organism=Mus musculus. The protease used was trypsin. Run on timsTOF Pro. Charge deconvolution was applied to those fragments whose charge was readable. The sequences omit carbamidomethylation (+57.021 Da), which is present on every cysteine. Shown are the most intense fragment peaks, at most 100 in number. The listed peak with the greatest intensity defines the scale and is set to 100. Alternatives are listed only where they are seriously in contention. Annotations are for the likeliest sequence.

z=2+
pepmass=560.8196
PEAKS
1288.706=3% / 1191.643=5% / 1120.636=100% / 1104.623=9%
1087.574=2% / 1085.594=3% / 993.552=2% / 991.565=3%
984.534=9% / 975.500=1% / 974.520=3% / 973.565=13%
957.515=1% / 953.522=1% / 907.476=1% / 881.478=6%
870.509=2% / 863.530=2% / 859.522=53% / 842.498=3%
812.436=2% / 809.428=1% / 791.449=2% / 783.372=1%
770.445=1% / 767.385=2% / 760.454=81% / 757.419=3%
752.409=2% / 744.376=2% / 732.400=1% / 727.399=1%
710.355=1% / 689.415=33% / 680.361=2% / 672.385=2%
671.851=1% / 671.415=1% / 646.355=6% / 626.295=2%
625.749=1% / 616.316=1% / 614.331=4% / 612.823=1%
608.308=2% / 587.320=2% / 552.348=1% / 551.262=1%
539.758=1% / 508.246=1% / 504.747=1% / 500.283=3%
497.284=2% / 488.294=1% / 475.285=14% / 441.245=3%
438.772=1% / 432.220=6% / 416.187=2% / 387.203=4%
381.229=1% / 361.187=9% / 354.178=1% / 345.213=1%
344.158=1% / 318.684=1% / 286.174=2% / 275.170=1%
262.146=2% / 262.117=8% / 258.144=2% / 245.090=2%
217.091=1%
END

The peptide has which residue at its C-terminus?
Lysine, symbol K.

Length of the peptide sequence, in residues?
A total of 9 residues.

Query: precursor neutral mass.
1119.625 Da, i.e. (m/z − 1.00728) × 2.

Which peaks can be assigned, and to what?
245.09 is b2-NH3, 258.14 is y2-NH3, 262.12 is b2, 275.17 is y2, 286.17 is internal AK[hydroxyisobutyryl], 344.16 is b3-NH3, 345.21 is y5(2+), 361.19 is b3, 432.22 is b4, 475.29 is y4, 646.36 is b5, 672.39 is y5-NH3, 689.42 is y5, 760.45 is y6, 842.50 is y7-NH3, 859.52 is y7, 973.57 is y8, 974.52 is b8, 1120.64 is p

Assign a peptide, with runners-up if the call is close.
FNVAK[hydroxyisobutyryl]SLQK
Posterior probability: 90%

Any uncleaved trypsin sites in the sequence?
No.

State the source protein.
Serine/threonine-protein phosphatase 2A 65 kDa regulatory subunit A alpha isoform (Ppp2r1a, Q76MZ3), residues 538 to 546 (shared; other genes: 1).